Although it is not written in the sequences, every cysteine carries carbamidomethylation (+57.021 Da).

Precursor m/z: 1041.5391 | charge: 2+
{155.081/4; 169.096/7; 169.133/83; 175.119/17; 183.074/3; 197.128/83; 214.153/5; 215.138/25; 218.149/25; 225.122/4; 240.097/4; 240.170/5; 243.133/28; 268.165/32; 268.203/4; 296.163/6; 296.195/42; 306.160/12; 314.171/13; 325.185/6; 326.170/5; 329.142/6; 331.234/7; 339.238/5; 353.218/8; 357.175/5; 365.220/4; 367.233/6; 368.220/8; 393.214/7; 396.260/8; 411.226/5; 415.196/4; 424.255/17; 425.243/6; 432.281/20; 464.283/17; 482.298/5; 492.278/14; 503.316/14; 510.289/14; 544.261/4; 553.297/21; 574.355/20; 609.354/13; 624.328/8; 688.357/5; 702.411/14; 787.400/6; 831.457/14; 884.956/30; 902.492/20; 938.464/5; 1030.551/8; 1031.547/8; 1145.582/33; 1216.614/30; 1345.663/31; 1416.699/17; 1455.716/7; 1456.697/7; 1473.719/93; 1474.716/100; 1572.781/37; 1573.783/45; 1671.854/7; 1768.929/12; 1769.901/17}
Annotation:
y2: 218.149
y3: 331.234
y4: 432.281
y5: 503.316
y6: 574.355
y7: 702.411
y8: 831.457
y9: 902.492
y10: 1030.551
y11: 1145.582
y12: 1216.614
y13: 1345.663
y14: 1416.699
y15: 1473.719
y16: 1572.781
y17: 1671.854
y18: 1768.929
y18 2+: 884.956
b2: 243.133
b3: 314.171
b4: 411.226
b5: 510.289
b6: 609.354
y15-H2O: 1455.716
y15-NH3: 1456.697
b2-H2O: 225.122
b3-H2O: 296.163
b4-H2O: 393.214
b5-H2O: 492.278
a2: 215.138
a5: 482.298
internal AP: 169.096
internal PV-CO: 169.133
internal PV: 197.128
internal APV: 268.165
internal PVV: 296.195
internal PVVG: 353.218
internal VGAE: 357.175
internal APVV: 367.233
internal PVVGA: 424.255
internal PVVGAE: 553.297
y10 iso1: 1031.547
y15 iso1: 1474.716
y16 iso1: 1573.783
Sequences that fit:
#1 ELAPVVGAEADQAEQAATLAK, probability 99%
Theoretical neutral mass: 2081.0641 Da
Precursor mass error: -0.2 ppm
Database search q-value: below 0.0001
From protein: Glycine--tRNA ligase beta subunit (glyS, Q5LTQ5)
Position in protein: 372-392
Observed mass: 2081.064 Da
Stretches of unproven order: E1-L2, A20-K21

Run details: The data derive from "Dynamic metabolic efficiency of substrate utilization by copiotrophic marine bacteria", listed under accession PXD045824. The study covers Alteromonas macleodii and Ruegeria pomeroyi DSS-3. Experimental condition: strain: DSS-3; material: cells; medium: acetate. Protease used: trypsin. MS instrument: Orbitrap Fusion.